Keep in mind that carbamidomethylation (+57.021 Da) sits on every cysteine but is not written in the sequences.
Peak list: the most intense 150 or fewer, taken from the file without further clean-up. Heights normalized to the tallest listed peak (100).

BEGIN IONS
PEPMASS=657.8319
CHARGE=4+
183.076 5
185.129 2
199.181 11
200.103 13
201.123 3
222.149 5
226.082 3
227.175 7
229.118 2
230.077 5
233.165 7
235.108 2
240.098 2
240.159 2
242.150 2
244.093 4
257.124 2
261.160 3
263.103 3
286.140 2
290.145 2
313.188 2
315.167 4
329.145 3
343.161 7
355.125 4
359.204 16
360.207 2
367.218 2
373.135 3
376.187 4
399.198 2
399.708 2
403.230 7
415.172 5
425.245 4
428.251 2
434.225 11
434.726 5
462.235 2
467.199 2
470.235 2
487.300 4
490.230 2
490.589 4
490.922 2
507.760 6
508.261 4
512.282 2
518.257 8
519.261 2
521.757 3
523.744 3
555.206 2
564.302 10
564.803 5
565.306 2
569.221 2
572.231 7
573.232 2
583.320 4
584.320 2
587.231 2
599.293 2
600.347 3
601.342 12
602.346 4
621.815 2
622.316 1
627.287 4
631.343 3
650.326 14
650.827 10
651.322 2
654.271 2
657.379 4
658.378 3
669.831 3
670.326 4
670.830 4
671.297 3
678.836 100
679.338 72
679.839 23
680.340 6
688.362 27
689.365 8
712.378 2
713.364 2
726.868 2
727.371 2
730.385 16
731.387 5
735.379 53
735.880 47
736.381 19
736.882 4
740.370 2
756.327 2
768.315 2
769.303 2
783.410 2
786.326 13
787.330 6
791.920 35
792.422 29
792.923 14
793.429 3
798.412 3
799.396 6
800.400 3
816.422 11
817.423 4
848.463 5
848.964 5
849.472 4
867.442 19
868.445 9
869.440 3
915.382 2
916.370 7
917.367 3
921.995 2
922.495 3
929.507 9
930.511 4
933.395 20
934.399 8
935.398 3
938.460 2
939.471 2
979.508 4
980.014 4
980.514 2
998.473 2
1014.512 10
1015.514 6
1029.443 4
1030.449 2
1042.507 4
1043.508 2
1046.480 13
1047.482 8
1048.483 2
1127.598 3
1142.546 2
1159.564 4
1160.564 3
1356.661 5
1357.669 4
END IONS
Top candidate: AQENEVDFILLGGDLFHENKPSR
Match probability: 0.99
Competing matches: none in contention
Modified residues: none; Monoisotopic mass: 2627.2980 Da; Explained intensity: 82%; Bonds covered: 18 of 22; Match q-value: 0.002; Source protein: Double-strand break repair protein MRE11 (MRE11, P49959); Taxon: Homo sapiens; Termini: one end was not made by the enzyme; Order not shown by the fragments: A1-Q2, N4-E5, P21-R23
Peaks accounted for: y3 359.204, y4 487.300, y5 601.342, y6 730.385, y7 867.442, y7^2+ 434.225, y8 1014.512, y8^2+ 507.760, y9 1127.598, y9^2+ 564.302, y10^2+ 621.815, y11^2+ 650.326, y12 1356.661, y12^2+ 678.836, y13^2+ 735.379, y13^3+ 490.589, y14^2+ 791.920, y15^2+ 848.463, y16^2+ 921.995, y17^2+ 979.508, b2 200.103, b3 329.145, b5 572.231, b6 671.297, b7 786.326, b8 933.395, b9 1046.480, b10 1159.564, y6-H2O 712.378, y6-NH3 713.364, y12-H2O^2+ 669.831, y12-NH3^2+ 670.326, y13-NH3^2+ 726.868, y14-NH3^2+ 783.410, b2-NH3 183.076, b5-NH3 555.206, b6-NH3 654.271, b7-H2O 768.315, b7-NH3 769.303, b8-H2O 915.382, b8-NH3 916.370, b9-NH3 1029.443, b10-NH3 1142.546, int(IL-CO) 199.181, int(EV-CO) 201.123, int(EN-H2O) 226.082, int(IL) 227.175, int(EV) 229.118, int(GGD) 230.077, int(FI-CO) 233.165, int(DF-CO) 235.108, int(EN) 244.093, int(FI) 261.160, int(DF) 263.103, int(GDL) 286.140, int(KPS) 313.188, int(NEV) 343.161, int(ENE-H2O) 355.125, int(ENE) 373.135, int(DFI) 376.187, y3 13C 360.207, y7^2+ 13C 434.726, y13^3+ 13C 490.922, y8^2+ 13C 508.261, y9^2+ 13C 564.803, y9^2+ 13C2 565.306, b5 13C 573.232, y5 13C 602.346, y10^2+ 13C 622.316, y11^2+ 13C 650.827, y12-NH3^2+ 13C 670.830, y12^2+ 13C 679.338, y12^2+ 13C2 679.839, y12^2+ 13C3 680.340, y13-NH3^2+ 13C 727.371, y6 13C 731.387, y13^2+ 13C 735.880, y13^2+ 13C2 736.381, y13^2+ 13C3 736.882, b7 13C 787.330, y14^2+ 13C 792.422, y14^2+ 13C2 792.923, y14^2+ 13C3 793.429, y15^2+ 13C 848.964, y15^2+ 13C2 849.472, y7 13C 868.445, b8-NH3 13C 917.367, y16^2+ 13C 922.495, b8 13C 934.399, b8 13C2 935.398, y17^2+ 13C 980.014, y17^2+ 13C2 980.514, y8 13C 1015.514, b9-NH3 13C 1030.449, b9 13C 1047.482, b9 13C2 1048.483, b10 13C 1160.564, y12 13C 1357.669

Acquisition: organism=Homo sapiens. MRN (Expi293F) with 80 bp dsDNA, ATP and ATM crosslinked with BS3, SDS-PAGE, in-gel trypsin digestion, C18 StageTips; EASY-nLC 1200 55 cm C18 column, Orbitrap Exploris 480 DDA top10, stepped HCD; xiSEARCH crosslink search. Sample details: material: purified recombinant MRN complex with ATM and DNA; strain: Expi293F (expression host); treatment: BS3 crosslinking with 80 bp dsDNA, ATP and ATM; extract: in-gel trypsin digest. The sample was digested using trypsin. MS used: Orbitrap Exploris 480. Where isotope peaks gave a fragment's charge, it was converted to its singly charged m/z.